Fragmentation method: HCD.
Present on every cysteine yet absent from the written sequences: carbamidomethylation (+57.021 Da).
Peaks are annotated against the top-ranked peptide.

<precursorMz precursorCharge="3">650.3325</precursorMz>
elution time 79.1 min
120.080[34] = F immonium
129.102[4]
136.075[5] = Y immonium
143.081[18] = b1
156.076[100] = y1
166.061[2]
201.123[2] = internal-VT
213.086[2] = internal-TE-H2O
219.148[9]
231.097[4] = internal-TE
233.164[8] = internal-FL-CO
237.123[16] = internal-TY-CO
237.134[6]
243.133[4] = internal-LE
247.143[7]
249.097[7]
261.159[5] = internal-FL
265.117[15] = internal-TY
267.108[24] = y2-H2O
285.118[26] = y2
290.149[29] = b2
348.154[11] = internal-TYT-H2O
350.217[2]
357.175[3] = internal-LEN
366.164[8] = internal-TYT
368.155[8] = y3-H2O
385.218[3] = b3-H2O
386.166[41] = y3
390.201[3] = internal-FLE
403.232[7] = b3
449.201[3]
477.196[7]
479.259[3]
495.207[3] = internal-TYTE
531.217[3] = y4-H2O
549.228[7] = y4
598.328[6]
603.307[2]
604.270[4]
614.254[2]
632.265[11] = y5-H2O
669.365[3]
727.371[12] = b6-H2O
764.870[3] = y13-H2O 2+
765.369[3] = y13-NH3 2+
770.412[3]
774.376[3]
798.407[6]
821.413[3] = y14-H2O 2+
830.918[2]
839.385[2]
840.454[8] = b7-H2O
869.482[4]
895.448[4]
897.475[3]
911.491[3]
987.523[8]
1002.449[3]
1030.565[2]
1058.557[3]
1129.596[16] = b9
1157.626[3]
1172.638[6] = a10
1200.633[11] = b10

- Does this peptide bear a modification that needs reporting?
  Yes, the peptide has carbamylation on the N-terminus.

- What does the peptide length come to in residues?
  Residues: 16.

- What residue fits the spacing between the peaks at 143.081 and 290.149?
  Measured gap 147.068 versus residue mass 147.068: a match to phenylalanine (F).

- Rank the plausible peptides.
  [Carbamyl]-VFLENVIRDAVTYTEH
Reliability: 0.99

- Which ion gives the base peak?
  The peak at m/z 156.076 belongs to y1, i.e. the last residue (H), charge 1+.